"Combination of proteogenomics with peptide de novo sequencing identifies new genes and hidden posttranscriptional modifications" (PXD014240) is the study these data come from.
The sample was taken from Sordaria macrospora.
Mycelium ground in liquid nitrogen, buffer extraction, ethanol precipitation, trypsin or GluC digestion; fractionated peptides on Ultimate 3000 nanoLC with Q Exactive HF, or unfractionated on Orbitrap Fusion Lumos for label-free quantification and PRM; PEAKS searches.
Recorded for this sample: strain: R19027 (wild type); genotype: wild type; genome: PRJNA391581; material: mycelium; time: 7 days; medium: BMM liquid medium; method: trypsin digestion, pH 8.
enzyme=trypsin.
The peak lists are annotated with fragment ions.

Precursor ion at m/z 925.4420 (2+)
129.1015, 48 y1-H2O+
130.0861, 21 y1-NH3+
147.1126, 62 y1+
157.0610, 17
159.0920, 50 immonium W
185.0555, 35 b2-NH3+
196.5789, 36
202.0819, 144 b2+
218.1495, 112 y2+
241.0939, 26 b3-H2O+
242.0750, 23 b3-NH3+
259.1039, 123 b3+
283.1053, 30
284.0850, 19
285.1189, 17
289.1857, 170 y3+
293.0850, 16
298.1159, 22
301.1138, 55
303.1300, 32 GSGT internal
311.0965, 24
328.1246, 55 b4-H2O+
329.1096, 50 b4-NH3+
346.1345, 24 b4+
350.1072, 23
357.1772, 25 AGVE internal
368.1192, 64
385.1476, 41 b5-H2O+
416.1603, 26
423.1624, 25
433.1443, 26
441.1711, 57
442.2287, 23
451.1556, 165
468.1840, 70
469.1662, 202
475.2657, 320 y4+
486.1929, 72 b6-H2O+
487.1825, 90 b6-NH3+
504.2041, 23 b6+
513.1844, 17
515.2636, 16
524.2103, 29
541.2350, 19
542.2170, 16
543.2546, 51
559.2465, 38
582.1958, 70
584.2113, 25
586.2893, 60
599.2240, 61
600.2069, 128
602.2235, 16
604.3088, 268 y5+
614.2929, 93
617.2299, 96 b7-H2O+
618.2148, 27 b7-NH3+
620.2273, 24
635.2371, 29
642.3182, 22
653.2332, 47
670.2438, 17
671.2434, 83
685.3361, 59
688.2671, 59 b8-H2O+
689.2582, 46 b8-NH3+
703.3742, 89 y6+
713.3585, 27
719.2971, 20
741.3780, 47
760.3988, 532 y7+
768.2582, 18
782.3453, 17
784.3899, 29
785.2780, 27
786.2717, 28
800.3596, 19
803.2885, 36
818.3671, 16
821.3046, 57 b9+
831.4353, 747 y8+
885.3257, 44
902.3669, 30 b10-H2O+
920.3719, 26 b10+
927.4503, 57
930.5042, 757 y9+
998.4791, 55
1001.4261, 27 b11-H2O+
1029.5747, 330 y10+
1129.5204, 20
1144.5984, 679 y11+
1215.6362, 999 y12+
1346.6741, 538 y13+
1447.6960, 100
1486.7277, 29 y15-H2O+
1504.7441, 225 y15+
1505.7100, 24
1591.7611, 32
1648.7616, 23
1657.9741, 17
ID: SNGSGTMADVVAGVEWAAK (99%)
Mods: none
Elemental formula: C78H124N22O28S
Calculated mass: 1848.8676 Da
Error: +1.0 ppm
Matched intensity: 74%
Cleavages seen: 16 of 18
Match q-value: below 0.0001
Protein: Uncharacterized protein (SMACR_01351, A0A8S8ZR45)
Order not fixed by the main ion series: S1-N2, G5-T6